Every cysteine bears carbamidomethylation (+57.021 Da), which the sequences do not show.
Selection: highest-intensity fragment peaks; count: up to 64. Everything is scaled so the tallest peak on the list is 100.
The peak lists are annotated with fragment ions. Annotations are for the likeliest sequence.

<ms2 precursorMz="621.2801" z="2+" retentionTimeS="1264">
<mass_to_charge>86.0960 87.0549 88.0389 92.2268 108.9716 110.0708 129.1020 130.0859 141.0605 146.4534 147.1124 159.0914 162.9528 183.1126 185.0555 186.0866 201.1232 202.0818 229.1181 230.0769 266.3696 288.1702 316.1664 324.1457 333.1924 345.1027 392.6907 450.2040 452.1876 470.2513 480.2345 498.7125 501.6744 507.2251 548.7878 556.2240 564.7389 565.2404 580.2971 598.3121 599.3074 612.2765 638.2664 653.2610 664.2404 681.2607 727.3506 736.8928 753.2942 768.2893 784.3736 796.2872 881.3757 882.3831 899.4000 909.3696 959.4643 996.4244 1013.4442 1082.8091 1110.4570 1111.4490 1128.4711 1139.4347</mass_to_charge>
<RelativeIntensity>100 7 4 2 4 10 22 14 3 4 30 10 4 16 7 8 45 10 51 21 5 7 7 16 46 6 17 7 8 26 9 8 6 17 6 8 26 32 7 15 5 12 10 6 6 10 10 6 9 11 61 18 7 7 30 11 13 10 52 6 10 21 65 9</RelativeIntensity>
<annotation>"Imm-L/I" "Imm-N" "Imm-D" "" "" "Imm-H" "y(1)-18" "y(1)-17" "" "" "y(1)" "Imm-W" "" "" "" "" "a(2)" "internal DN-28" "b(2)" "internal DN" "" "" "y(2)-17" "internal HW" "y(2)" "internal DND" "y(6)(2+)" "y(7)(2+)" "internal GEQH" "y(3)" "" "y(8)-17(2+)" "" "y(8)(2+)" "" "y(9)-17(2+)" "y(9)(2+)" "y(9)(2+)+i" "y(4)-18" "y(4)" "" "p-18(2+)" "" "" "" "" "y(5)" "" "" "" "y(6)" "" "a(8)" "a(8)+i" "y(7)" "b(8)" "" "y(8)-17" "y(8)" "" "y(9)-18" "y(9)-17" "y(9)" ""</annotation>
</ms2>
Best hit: IDNDGEQHWK
Conf.: almost certain
Mods: none; Elemental formula: C53H76N16O19; Calculated monoisotopic mass: 1240.5473 Da; Backbone bonds with an ion: 9 of 9; Neutral mass: 1240.546 Da

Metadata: Species of origin: Prevotella intermedia ATCC 25611 = DSM 20706. Recorded for this sample: strain: ATCC 25611; medium: brain-heart infusion and tryptic soy broth with hemin, vitamin K and cysteine; time: 24 h growth. Proteins were cut into peptides with trypsin. Instrument | Orbitrap Fusion Lumos.